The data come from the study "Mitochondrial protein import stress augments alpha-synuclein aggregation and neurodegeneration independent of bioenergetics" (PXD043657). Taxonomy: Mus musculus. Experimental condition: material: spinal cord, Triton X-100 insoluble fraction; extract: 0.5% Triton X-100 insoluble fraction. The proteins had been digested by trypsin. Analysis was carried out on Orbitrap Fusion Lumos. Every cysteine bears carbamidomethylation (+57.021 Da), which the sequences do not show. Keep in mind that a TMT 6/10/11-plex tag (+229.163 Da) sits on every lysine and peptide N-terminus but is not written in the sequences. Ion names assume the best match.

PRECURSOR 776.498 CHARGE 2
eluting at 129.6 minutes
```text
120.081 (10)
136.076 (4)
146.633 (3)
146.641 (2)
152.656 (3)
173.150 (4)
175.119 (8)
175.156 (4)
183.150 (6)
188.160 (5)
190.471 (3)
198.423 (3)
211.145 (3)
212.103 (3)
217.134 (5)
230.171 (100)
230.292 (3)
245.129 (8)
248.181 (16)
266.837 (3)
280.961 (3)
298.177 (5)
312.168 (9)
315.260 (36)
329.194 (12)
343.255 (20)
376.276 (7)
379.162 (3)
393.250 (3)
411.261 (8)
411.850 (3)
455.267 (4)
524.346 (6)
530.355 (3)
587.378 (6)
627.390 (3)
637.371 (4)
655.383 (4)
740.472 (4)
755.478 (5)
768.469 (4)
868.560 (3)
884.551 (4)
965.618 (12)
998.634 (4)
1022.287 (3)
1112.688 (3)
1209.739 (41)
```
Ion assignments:
y1+ +R: 175.12
y3+ +PG: 329.19
y7+: 755.48
y8+ +L: 868.56
y9+ +P: 965.62
y10+ +F: 1112.69
y11+ +P: 1209.74
b1+ +I: 343.26
b3+ +PF: 587.38
b6+ +PLS: 884.55
y3-NH3+: 312.17
a1+: 315.26
int. PL-CO: 183.15
int. PL: 211.15
int. PF-CO: 217.13
int. PF: 245.13
int. PLS: 298.18
int. PLSL: 411.26
int. PFPL: 455.27
int. PLSLI: 524.35
int. PFPLSL: 655.38
F immonium: 120.08
intact tag: 230.17
Putative peptide: IPFPLSLILPGR, 99%
Modifications: only the fixed ones
Backbone bonds with an ion: 8 of 11
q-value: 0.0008
Organism: Mus musculus
Stretches of unproven order: P10-G11